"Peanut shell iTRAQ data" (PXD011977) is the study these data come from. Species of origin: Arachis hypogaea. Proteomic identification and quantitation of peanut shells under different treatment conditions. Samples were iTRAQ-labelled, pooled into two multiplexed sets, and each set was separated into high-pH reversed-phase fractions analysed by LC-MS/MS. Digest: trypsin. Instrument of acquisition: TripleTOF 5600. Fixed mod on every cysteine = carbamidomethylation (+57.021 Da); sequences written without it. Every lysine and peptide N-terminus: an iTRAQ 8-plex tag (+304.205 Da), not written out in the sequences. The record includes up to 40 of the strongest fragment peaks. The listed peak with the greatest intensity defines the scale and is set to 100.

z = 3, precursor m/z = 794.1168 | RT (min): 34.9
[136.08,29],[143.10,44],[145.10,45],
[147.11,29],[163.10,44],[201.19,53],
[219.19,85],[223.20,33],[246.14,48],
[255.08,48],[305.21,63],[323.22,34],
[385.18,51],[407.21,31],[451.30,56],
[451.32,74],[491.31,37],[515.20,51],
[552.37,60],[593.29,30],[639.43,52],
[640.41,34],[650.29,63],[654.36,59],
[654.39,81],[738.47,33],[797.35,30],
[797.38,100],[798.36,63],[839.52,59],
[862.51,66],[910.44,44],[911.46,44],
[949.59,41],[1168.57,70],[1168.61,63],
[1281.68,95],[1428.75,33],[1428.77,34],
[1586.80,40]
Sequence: SVYPTNSDLFLTVSTK
Est. probability: 99%
Mods: only the fixed ones; Theoretical neutral mass: 2379.3147 Da; Error: +5.8 ppm; Explained intensity: 30%; Bond coverage: 9 of 15; Protein match: glycerophosphodiester phosphodiesterase (Ahy_A01g004650, A0A445EWP0); Position in protein: 585-600; Protein's organism: Arachis hypogaea; Measured neutral mass: 2379.329 Da
Assignments: 136.08 [Imm-Y] | 305.21 [intact tag] | 451.32 [y1] | 491.31 [b2] | 552.37 [y2] | 654.36 [b3] | 738.47 [y4] | 839.52 [y5] | 1168.57 [b8] | 1281.68 [b9] | 1428.75 [b10]